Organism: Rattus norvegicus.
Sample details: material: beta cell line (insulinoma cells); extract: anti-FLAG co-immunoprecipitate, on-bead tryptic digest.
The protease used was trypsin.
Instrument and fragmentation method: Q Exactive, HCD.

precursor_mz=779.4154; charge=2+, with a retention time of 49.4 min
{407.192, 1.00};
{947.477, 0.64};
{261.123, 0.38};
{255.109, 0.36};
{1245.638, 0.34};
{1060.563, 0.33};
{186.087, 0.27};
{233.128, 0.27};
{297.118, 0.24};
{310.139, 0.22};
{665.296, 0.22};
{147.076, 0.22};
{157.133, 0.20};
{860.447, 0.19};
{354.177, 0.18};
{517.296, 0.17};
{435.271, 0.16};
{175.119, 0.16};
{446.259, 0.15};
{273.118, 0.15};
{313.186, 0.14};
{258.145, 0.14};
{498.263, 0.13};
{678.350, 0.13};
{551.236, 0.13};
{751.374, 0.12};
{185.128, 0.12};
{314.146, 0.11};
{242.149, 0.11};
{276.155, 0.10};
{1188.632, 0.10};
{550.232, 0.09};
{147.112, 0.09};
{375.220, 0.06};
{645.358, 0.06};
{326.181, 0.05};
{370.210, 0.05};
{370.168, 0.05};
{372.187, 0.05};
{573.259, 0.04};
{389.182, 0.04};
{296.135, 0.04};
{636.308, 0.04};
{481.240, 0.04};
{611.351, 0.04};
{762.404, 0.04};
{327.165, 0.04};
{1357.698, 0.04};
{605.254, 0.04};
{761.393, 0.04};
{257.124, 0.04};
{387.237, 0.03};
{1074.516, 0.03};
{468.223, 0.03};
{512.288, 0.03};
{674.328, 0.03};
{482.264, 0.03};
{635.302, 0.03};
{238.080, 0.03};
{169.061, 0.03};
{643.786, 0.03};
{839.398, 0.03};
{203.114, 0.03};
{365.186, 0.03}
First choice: ALQGQISSQQAAVEK - high, 99%
Formula: C65H112N20O24
Calculated monoisotopic mass: 1556.8158 Da
Precursor error: +0.3 ppm
Matched intensity: 40%
Cleavages seen: 12 of 14
Precursor neutral mass: 1556.816 Da
Peaks accounted for: 147.112 (y1+), 157.133 (a2+), 185.128 (b2+), 242.149 (int AAV), 258.145 (y2-H2O+), 276.155 (y2+), 313.186 (b3+), 314.146 (int QGQ), 370.210 (b4+), 375.220 (y3+), 446.259 (y4+), 481.240 (b5-NH3+), 498.263 (b5+), 517.296 (y5+), 611.351 (b6+), 645.358 (y6+), 678.350 (y13-H2O++), 860.447 (y8+), 947.477 (y9+), 1060.563 (y10+), 1188.632 (y11+), 1245.638 (y12+)